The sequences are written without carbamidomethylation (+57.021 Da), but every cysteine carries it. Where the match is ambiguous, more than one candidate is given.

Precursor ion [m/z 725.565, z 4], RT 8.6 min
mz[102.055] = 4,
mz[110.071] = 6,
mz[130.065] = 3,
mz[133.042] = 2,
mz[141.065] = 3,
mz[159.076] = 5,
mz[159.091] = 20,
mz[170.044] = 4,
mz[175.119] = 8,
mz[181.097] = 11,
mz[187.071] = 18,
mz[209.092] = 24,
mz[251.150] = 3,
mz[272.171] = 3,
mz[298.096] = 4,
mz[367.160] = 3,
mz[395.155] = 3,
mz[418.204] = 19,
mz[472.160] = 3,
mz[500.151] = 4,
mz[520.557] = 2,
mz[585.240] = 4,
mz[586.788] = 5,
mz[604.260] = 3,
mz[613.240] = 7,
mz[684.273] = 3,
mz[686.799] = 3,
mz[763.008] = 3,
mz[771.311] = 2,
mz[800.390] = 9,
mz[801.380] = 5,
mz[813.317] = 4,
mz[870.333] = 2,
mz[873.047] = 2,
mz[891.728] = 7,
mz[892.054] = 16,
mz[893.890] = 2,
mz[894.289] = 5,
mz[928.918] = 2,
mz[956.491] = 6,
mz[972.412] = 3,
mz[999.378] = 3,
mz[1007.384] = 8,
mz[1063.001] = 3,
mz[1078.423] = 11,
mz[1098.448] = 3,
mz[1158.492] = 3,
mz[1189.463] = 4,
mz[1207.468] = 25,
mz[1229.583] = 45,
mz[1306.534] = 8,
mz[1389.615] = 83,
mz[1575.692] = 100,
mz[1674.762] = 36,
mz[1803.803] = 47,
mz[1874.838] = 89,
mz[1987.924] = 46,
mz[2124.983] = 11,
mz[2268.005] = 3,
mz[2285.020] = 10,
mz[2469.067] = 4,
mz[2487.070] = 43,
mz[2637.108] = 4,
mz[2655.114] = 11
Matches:
1. EPGESDCHLAEVWCGSERPVADNER (very strong, 99%)
Chemical formula: C118H179N37O45S2
Monoisotopic mass: 2898.2297 Da
Matched intensity: 87%
Backbone bonds with an ion: 15 of 24
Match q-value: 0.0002
Peak labels: [(102.055, "a1"), (110.071, "H immonium"), (133.042, "C(cam) immonium"), (159.076, "internal GE-CO"), (159.091, "W immonium"), (175.119, "y1"), (187.071, "internal GE"), (209.092, "b2-H2O"), (251.150, "internal HL"), (298.096, "internal CH"), (395.155, "b4-H2O"), (418.204, "y3"), (586.788, "y10++"), (613.240, "b11++"), (686.799, "y12-NH3++"), (800.390, "y7"), (893.890, "y15-NH3++"), (928.918, "y16-H2O++"), (956.491, "y8"), (1007.384, "b9-H2O"), (1063.001, "y18++"), (1078.423, "b10-H2O"), (1207.468, "b11-H2O"), (1229.583, "y11"), (1306.534, "b12-H2O"), (1389.615, "y12"), (1575.692, "y13"), (1674.762, "y14"), (1803.803, "y15"), (1874.838, "y16"), (1987.924, "y17"), (2124.983, "y18"), (2268.005, "y19-NH3"), (2285.020, "y19"), (2469.067, "y21-H2O"), (2487.070, "y21"), (2655.114, "y23-H2O")]

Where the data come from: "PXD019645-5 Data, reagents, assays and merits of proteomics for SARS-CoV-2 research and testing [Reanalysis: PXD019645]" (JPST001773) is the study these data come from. Proteins were proteolysed with trypsin. Mass spectrometer used: Orbitrap Fusion Lumos.